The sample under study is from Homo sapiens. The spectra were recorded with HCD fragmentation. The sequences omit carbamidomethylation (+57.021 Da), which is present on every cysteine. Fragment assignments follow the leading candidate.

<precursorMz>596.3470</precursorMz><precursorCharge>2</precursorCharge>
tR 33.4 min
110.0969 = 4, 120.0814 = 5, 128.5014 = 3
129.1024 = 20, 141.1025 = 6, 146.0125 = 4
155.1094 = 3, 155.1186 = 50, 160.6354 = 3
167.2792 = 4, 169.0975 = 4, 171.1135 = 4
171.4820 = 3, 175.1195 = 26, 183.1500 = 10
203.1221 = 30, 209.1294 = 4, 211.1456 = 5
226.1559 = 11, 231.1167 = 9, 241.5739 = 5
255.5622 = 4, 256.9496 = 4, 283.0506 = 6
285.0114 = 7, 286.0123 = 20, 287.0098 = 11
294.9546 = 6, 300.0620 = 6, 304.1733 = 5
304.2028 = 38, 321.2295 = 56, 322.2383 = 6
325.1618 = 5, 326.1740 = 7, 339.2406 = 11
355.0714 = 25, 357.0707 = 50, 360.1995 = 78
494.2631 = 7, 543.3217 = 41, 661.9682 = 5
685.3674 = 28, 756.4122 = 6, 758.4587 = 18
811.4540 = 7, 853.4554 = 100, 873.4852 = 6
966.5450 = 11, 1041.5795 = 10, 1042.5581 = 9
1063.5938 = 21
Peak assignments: y(1) +R = 175.12 | y(3) +GQ = 360.20 | y(6) +PLD = 685.37 | y(8) +PA = 853.46 | y(9) +L = 966.55 | y(10) +P = 1063.59 | b(2) +KP = 226.16 | b(3) +L = 339.24 | b(2)-NH3 = 209.13 | b(3)-H2O = 321.23 | internal PA-CO = 141.10 | internal PA = 169.10 | internal PL-CO = 183.15 | internal PL = 211.15 | internal PLD = 326.17 | internal PAPLD = 494.26
Proposed sequence: KPLPAPLDGQR [very strong, 99%]
Mods: none | Calculated mass: 1190.6772 Da | Mass error: +1.9 ppm | Protein's organism: Homo sapiens | Observed mass: 1190.679 Da